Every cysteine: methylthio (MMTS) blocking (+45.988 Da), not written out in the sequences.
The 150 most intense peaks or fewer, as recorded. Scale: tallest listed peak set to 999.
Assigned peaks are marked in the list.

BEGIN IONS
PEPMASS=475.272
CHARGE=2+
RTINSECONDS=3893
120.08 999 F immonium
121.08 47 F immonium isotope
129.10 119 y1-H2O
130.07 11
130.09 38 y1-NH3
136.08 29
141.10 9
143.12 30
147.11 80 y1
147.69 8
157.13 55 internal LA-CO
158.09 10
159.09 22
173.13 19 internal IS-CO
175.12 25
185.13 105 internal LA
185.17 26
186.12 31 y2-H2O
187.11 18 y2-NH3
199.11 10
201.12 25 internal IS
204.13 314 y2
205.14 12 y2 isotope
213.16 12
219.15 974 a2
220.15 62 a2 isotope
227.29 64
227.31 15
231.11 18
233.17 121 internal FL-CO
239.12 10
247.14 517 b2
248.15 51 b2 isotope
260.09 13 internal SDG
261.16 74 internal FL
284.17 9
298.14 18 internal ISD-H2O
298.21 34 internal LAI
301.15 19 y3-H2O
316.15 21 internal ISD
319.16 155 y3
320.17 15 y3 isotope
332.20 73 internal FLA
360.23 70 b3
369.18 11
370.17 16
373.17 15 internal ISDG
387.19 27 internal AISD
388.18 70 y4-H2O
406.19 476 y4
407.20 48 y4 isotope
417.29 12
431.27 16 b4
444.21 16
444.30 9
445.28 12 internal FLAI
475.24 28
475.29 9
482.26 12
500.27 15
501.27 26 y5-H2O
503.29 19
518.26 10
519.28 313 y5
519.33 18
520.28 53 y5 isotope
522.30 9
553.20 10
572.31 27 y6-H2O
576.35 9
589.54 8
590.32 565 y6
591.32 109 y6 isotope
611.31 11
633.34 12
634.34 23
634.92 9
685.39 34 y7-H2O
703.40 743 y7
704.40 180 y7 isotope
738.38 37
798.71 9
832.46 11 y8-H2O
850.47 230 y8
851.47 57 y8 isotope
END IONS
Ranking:
#1 VFLAISDGK: almost certain
Chemical formula: C44H72N10O13
Calculated mass: 948.5280 Da
Intensity explained: 92%
Backbone bonds with an ion: 8 of 8
Residues whose order the peaks leave open: none

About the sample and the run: The origin of the sample is Arabidopsis thaliana. Recorded for this sample: strain: Col-0; material: seedlings, 7-day-old; extract: streptavidin pull-down of biotinylated proteins, on-bead trypsin digest. Enzyme used for proteolysis: trypsin. Fragmentation by HCD; spectra measured on Orbitrap Exploris 480.